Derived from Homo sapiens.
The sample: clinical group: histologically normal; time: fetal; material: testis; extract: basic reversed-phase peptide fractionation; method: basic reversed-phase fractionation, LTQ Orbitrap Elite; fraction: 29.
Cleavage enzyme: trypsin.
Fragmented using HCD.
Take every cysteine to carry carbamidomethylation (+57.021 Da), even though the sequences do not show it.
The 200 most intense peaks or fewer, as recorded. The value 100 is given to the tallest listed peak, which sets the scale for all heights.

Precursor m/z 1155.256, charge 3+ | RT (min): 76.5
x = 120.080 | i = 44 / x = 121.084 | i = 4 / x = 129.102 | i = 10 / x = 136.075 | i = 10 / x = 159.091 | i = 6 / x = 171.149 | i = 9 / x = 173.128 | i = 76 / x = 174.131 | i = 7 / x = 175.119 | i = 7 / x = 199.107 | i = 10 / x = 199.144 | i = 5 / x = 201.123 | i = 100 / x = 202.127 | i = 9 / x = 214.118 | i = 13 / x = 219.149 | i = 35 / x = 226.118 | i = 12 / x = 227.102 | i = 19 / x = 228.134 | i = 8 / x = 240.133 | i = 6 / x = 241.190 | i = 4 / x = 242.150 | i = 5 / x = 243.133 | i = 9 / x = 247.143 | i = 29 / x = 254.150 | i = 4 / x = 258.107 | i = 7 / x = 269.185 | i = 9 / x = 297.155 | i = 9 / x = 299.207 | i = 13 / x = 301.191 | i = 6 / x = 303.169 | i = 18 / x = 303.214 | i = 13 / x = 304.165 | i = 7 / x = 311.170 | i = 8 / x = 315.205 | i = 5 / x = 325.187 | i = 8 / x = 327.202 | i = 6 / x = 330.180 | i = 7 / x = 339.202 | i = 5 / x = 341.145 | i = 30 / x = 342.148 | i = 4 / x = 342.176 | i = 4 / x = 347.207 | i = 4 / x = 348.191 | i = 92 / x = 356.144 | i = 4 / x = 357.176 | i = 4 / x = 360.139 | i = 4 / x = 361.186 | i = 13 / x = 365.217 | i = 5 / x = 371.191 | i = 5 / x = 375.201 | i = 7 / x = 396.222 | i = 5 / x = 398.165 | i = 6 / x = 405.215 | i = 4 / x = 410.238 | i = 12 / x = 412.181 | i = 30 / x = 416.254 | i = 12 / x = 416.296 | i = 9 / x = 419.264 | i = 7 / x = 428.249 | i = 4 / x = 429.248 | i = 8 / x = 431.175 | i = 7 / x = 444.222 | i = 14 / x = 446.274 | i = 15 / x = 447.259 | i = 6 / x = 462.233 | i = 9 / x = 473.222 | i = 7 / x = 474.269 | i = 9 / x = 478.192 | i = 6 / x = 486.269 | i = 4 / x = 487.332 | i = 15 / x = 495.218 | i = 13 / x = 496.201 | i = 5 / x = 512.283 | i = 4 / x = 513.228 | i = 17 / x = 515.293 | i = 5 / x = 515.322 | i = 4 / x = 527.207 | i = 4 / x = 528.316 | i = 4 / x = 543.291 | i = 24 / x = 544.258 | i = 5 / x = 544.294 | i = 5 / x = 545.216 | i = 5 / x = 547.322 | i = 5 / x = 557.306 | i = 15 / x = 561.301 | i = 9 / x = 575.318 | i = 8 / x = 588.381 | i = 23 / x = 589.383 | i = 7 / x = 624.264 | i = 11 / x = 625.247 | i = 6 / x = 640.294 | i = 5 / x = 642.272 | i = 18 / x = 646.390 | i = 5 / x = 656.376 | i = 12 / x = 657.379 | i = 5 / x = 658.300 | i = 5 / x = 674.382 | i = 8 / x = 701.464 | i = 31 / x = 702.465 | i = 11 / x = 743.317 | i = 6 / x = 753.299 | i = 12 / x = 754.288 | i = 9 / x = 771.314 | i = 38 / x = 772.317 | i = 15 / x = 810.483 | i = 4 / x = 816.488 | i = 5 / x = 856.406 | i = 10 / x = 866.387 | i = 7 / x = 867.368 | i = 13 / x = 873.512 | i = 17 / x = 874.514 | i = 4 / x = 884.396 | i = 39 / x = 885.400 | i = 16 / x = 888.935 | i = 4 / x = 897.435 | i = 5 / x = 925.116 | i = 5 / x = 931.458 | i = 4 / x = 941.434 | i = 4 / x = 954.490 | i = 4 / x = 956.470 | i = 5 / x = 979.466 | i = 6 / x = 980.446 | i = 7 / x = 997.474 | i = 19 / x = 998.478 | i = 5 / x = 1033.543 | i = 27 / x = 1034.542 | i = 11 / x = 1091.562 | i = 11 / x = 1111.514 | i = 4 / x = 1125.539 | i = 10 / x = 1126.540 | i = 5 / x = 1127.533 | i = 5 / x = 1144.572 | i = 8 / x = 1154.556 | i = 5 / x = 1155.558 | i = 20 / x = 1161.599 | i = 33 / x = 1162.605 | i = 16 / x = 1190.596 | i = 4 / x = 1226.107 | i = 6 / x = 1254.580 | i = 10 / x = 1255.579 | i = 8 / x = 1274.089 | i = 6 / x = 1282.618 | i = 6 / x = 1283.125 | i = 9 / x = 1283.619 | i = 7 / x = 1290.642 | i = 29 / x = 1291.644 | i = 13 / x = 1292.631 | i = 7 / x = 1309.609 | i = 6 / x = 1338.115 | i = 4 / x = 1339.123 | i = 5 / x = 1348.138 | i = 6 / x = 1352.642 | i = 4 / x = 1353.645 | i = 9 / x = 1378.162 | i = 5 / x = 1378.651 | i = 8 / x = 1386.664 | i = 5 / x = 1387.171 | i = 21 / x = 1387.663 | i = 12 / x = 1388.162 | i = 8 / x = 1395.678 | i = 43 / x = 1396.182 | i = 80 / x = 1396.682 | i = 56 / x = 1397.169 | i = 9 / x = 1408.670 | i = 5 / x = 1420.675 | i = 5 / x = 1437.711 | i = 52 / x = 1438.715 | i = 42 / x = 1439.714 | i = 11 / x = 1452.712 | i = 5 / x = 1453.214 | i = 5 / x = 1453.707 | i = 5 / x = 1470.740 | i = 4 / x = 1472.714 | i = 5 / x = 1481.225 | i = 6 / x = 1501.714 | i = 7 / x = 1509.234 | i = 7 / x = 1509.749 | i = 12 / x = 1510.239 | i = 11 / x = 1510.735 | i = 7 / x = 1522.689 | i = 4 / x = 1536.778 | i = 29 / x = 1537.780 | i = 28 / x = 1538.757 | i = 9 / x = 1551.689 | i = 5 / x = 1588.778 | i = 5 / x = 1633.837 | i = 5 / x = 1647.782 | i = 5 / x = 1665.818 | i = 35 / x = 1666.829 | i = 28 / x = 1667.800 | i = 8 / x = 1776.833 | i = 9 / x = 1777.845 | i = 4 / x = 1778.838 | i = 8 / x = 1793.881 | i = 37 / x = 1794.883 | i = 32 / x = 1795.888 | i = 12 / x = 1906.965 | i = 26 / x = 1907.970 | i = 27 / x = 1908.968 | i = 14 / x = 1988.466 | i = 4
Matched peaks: immonium F (120.08) | immonium F isotope (121.08) | y1-H2O (129.10) | a2 (173.13) | a2 isotope (174.13) | PE-CO internal (199.11) | b2 (201.12) | b2 isotope (202.13) | VGG internal (214.12) | VF-CO internal (219.15) | PE internal (227.10) | GGL internal (228.13) | IQ internal (242.15) | EI internal (243.13) | VF internal (247.14) | QE internal (258.11) | y2 (303.21) | FVG internal (304.17) | GGLP internal (325.19) | VGGL internal (327.20) | b3-H2O (330.18) | PEN internal (341.15) | PEN internal isotope (342.15) | b3 (348.19) | QEV internal (357.18) | TEE internal (360.14) | FVGG internal (361.19) | IQE internal (371.19) | PENA internal (412.18) | y3 (416.30) | a4 (419.26) | b4-H2O (429.25) | ATEE internal (431.18) | b4 (447.26) | TEEI internal (473.22) | b5-H2O (486.27) | y4 (487.33) | PENAT internal (513.23) | b6-H2O (543.29) | b6-H2O isotope (544.29) | b6 (561.30) | y5 (588.38) | y5 isotope (589.38) | PENATE internal (642.27) | a7 (646.39) | b7-H2O (656.38) | b7-H2O isotope (657.38) | b7 (674.38) | y6 (701.46) | y6 isotope (702.47) | y7 (816.49) | y8 (873.51) | y8 isotope (874.51) | y15-NH3^2 (888.94) | y15^2 (897.44) | y9 (1033.54) | y9 isotope (1034.54) | y10-NH3 (1144.57) | y10 (1161.60) | y10 isotope (1162.61) | y11 (1290.64) | y11 isotope (1291.64) | y24-H2O^2 (1386.66) | y24-NH3^2 (1387.17) | y24-NH3^2 isotope (1387.66) | y24-NH3^2 2nd isotope (1388.16) | y24^2 (1395.68) | y24^2 isotope (1396.18) | y24^2 2nd isotope (1396.68) | y12-NH3 (1420.68) | y12 (1437.71) | y12 isotope (1438.72) | y12 2nd isotope (1439.71) | y27^2 (1509.23) | y13 (1536.78) | y13 isotope (1537.78) | y14 (1665.82) | y14 isotope (1666.83) | y15 (1793.88) | y15 isotope (1794.88) | y15 2nd isotope (1795.89) | y16 (1906.97) | y16 isotope (1907.97) | y16 2nd isotope (1908.97)
Potential peptides:
- TVFVGGLPENATEEIIQEVFEQCGDITAIRK	0.99
PTMs: only the fixed ones
Chemical formula: C152H243N39O51S
Calculated monoisotopic mass: 3462.7341 Da
Backbone bonds with an ion: 20 of 30
From protein: Ecto-NOX disulfide-thiol exchanger 1 (ENOX1, Q8TC92)
Protein positions: 143-173
Species: Homo sapiens
Order not fixed by the main ion series: T1-V2, P8-I15, R30-K31